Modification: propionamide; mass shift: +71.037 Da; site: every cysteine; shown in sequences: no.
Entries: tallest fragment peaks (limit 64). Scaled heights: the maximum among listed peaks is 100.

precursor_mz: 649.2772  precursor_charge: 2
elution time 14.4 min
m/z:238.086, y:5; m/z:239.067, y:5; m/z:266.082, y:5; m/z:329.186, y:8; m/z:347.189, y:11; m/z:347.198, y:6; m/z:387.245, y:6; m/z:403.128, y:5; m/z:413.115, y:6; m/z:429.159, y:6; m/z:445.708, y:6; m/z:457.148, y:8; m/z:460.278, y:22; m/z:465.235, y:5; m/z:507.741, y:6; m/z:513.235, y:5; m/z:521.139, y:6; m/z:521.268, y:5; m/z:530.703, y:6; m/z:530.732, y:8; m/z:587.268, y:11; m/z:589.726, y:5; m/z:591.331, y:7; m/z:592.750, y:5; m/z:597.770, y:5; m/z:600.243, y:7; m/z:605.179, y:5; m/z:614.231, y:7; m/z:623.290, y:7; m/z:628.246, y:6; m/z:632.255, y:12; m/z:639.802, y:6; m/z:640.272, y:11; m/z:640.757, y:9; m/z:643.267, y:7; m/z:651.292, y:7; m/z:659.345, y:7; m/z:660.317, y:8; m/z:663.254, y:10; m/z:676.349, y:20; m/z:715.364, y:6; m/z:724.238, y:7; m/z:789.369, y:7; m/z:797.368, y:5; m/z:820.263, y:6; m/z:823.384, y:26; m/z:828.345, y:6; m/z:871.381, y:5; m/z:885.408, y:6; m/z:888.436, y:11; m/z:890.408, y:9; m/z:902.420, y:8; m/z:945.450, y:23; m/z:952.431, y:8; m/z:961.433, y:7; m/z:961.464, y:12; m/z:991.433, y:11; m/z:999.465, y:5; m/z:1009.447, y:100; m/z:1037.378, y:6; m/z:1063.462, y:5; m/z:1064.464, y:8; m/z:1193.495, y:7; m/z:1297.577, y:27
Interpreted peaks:
m/z 347.189: y3 +EAK
m/z 460.278: y4 +I
m/z 676.349: y6 +SE
m/z 823.384: y7 +M[Oxidation]
m/z 952.431: y8 +E
m/z 1009.447: y9 +G
m/z 329.186: y3-H2O
m/z 945.450: y9-CH4SO
m/z 991.433: y9-H2O
m/z 457.148: b4-H2O
m/z 605.179: b5-NH3
m/z 820.263: b7-H2O
m/z 640.272: parent-H2O^2+
m/z 640.757: parent-NH3^2+
Call: NCGEM[Oxidation]SEIEAK (prob. 99%)
Chemical formula: C50H84N14O22S2
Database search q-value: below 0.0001
Protein: Talin-2 (TLN2, Q9Y4G6)
Organism: Homo sapiens
Measured neutral mass: 1296.540 Da

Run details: The sample was obtained from Homo sapiens. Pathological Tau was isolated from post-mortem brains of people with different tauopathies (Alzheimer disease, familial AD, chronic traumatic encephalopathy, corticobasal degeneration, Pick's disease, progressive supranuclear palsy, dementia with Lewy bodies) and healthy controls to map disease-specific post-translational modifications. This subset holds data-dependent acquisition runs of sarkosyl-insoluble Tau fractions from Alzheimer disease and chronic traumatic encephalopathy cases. Conditions of this sample: material: cerebral cortex; clinical group: chronic traumatic encephalopathy; extract: sarkosyl-insoluble fraction. Proteins were digested with trypsin. Mass spectrometer: timsTOF Pro.